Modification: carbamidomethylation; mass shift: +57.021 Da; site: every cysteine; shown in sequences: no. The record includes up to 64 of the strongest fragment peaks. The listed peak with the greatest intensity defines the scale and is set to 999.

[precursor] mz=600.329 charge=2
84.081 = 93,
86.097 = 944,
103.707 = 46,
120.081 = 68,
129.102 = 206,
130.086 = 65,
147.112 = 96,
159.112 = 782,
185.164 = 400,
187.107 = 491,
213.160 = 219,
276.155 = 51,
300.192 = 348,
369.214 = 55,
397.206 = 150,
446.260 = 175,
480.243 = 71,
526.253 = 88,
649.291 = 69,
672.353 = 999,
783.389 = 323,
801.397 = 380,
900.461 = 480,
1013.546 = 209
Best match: SVIVEPEGIEK
P(correct): 99%
Other contenders: none close
Modified residues: none
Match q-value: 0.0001
Order taken from the database: S1-V2, P6-E7, G8-I9
Marked peaks: [(672.353, "y6"), (86.097, "imm. L/I"), (159.112, "a2"), (187.107, "b2"), (900.461, "y8"), (185.164, "internal-VI-CO"), (801.397, "y7"), (300.192, "b3"), (783.389, "y7-H2O"), (213.160, "internal-VI"), (1013.546, "y9"), (129.102, "y1-H2O"), (446.260, "y4"), (397.206, "internal-PEGI"), (147.112, "y1"), (84.081, "imm. K-NH3"), (526.253, "internal-PEGIE"), (130.086, "y1-NH3"), (276.155, "y2")]

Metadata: The proteins underwent trypsin digestion. These spectra were measured on Q Exactive Plus.